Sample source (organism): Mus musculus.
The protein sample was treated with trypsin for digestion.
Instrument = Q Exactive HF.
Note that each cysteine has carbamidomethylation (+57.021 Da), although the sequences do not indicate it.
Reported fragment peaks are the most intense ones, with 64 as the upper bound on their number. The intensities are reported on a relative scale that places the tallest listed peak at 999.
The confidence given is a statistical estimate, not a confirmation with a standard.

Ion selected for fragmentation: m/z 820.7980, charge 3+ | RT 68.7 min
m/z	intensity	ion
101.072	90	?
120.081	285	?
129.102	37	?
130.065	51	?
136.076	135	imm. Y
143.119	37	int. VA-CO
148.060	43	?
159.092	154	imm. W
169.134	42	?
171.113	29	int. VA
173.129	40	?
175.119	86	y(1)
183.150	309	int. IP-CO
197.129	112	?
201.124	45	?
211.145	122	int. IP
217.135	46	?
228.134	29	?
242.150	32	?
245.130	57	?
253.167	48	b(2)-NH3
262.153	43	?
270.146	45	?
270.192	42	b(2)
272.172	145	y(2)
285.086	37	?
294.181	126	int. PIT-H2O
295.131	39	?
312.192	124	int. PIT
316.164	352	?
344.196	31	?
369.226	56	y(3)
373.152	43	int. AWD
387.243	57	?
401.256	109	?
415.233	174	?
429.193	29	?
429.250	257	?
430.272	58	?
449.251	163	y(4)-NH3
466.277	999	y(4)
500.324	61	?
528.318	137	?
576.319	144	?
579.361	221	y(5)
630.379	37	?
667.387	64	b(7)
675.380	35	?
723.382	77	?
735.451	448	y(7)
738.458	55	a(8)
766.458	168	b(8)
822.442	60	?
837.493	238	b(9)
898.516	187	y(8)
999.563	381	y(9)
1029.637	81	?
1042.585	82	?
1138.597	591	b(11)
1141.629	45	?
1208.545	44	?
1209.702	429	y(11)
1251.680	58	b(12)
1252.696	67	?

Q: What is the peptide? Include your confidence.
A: LRPGSGVVAWDIPITYGVLPPPR, 99%

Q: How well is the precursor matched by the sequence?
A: Using the theoretical m/z of 820.7969, one obtains an error of +1.3 ppm.

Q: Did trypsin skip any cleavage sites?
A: No site was missed.

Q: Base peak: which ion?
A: m/z: 466.277 | Ion: y(4) | Description: the last 4 residues (PPPR), charge 1+